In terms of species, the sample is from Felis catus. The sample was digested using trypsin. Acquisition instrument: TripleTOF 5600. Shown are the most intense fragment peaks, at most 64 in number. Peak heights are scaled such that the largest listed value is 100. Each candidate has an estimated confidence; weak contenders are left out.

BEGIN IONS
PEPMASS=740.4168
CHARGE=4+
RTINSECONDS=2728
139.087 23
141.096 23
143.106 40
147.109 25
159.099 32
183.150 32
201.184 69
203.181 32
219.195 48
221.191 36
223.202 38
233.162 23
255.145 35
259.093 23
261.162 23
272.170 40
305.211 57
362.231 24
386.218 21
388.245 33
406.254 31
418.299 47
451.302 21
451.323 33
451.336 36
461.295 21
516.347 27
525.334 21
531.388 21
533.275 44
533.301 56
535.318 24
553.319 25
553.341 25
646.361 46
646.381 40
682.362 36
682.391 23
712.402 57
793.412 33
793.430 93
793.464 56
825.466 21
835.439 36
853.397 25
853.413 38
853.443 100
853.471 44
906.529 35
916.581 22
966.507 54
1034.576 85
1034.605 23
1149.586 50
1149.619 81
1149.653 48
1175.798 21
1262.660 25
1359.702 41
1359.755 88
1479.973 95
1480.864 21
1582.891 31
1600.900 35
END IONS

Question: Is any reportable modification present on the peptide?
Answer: Yes, the peptide has an iTRAQ 8-plex tag on the N-terminus and an iTRAQ 8-plex tag on K9.

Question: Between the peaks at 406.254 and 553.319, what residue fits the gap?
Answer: For a gap of 147.065, the match is phenylalanine (F), with residue mass 147.068.

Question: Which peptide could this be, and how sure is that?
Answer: [+304.2054]-TFEGNLTTK[+304.2054]PINGAIFIFNPR [0.99]

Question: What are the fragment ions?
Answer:
y2-NH3 255.145
y2 272.170
tag ion 305.211
y3 386.218
b1 406.254
a2 525.334
y4 533.275
b2-H2O 535.318
b2 553.319
y5 646.361
b3 682.362
y6 793.430
b5-H2O 835.439
b5 853.443
y7 906.529
b6 966.507
y9 1034.576
b9-H2O 1582.891
b9 1600.900

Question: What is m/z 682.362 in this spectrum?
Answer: It is b3 at m/z 682.362: the first 3 residues (TFE), charge 1+.

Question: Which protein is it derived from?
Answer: MPN domain-containing protein (PRPF8, A0ABI8AJX8), residues 1828 to 1848.

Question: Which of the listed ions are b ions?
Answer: b1, b2, b3, b5, b6 and b9.

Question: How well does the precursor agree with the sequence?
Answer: The m/z calculates to 740.4220, so the error is -7.0 ppm.